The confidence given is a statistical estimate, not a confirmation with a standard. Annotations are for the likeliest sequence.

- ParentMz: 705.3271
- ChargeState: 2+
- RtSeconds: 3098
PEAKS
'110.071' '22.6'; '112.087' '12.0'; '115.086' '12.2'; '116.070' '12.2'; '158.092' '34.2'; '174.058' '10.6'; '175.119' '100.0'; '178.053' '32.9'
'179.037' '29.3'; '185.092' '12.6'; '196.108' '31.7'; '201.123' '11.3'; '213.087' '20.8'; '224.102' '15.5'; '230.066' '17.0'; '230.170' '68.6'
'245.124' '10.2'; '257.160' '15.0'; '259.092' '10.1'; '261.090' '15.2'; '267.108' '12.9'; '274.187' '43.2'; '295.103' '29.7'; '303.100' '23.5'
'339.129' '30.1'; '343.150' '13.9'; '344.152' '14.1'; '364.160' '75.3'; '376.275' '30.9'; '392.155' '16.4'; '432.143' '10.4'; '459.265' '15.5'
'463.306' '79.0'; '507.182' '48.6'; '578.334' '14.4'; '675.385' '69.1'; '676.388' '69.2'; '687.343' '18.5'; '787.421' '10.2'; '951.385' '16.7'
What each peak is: 175.12 y1+, 274.19 y2+, 459.27 y4+, 951.39 b7+, 158.09 y1-NH3+, 257.16 y2-NH3+, 112.09 immonium R-NH3, 230.17 whole tag
Peptide call: [TMT6plex]-SDGSMEDANVR
ID confidence: 0.90
Mods: a TMT 6/10/11-plex tag on the N-terminus
Calculated monoisotopic mass: 1408.6455 Da
Mass error: -4.2 ppm
Intensity explained: 27%
Backbone bonds with an ion: 3 of 10
From protein: Abnormal spindle-like microcephaly-associated protein (ASPM, Q8IZT6)
Location: 577-587
Precursor neutral mass: 1408.640 Da
Order taken from the database: S1-D7, A8-N9

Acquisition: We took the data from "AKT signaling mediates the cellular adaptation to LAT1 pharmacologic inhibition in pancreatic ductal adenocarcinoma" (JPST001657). Biological source: Homo sapiens. Conditions of this sample: strain: MIA PaCa-2; material: cells. Digestion was done with trypsin. The experiment used Q Exactive as its mass spectrometer.